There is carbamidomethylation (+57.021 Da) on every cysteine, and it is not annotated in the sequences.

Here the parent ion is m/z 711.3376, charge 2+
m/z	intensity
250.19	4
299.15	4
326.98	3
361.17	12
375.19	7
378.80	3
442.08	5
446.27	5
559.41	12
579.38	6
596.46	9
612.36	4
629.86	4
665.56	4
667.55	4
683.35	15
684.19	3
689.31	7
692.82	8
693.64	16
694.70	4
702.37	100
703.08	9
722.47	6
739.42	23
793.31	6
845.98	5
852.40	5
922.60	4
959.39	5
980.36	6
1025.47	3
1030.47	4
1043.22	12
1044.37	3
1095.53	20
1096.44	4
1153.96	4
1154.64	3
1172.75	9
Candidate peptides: {"YYDQICSIEPK[Label:13C(6)]": 0.99}
Mods: a heavy SILAC label on K11; Matched intensity: 68%; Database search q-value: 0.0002; Source protein: Programmed cell death 6-interacting protein (Pdcd6ip, Q9WU78); Residues: 71-81; Protein's organism: Mus musculus; Precursor neutral mass: 1420.661 Da
Annotation:
- parent-H2O++, 702.37
- y6, 739.42
- y9, 1095.53
- b5, 683.35
- b8, 1043.22
- y3-H2O or y6-H2O++, 361.17
- b9, 1172.75
- y6-NH3, 722.47
- y8, 980.36
- y5, 579.38
- y7, 852.40
- b3, 442.08
- y2, 250.19
- y9 iso1, 1096.44
- y10++, 629.86
- a2, 299.15
- b5 iso1, 684.19
- b2, 326.98
- b8 iso1, 1044.37
- b8-H2O, 1025.47
- b9-H2O, 1154.64

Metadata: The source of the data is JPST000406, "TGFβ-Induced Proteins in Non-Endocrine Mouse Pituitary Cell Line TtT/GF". This one is from Mus musculus. Conditions of this sample: strain: TtT/GF; material: cultured cells; silac mix: vehicle (light) and TGFβ (heavy); fraction: fraction 3. The proteins had been digested by trypsin. Note that the instrument was LTQ Orbitrap. Fragments were measured at unit resolution, so match them within 0.5 m/z.